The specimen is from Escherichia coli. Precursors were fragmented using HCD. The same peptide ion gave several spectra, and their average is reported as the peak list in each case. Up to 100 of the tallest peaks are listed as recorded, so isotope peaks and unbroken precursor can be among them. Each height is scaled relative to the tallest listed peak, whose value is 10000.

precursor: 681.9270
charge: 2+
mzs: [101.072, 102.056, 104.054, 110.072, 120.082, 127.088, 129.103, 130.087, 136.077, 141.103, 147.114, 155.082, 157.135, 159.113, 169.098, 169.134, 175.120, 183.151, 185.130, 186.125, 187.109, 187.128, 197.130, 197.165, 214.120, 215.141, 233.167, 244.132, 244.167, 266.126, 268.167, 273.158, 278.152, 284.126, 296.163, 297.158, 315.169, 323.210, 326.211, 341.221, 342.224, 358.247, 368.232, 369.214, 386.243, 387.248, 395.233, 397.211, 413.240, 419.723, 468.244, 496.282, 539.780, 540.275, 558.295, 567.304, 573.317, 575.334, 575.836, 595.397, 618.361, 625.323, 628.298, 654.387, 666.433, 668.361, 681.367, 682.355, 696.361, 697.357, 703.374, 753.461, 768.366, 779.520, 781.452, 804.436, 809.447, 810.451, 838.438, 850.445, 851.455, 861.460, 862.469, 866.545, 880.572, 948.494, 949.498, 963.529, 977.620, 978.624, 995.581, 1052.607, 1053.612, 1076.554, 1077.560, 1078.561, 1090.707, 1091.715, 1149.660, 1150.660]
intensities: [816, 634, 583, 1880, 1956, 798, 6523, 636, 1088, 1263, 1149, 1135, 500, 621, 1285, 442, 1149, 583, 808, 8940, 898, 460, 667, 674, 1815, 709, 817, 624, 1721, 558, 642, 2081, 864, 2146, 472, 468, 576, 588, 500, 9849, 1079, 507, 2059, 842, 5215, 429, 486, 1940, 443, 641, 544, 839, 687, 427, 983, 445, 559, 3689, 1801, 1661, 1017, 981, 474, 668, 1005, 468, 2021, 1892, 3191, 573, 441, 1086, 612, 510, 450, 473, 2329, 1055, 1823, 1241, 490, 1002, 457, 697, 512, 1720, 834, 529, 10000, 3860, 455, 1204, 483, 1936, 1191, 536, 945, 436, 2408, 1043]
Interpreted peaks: 175.120 is y1 +R | 595.397 is y5 | 666.433 is y6 +A | 779.520 is y7 +L | 880.572 is y8 +T | 977.620 is y9 +P | 1090.707 is y10 +L | 273.158 is b3 +SGK | 386.243 is b4 +L | 368.232 is b4-18 | 369.214 is b4-17 | 358.247 is a4 | 387.248 is b4+i | 978.624 is y9+i | 1091.715 is y10+i
Best hit: SGKLPTLAPPLLR, 99%
PTMs: none
Chemical formula: C63H111N17O16
Intensity explained: 23%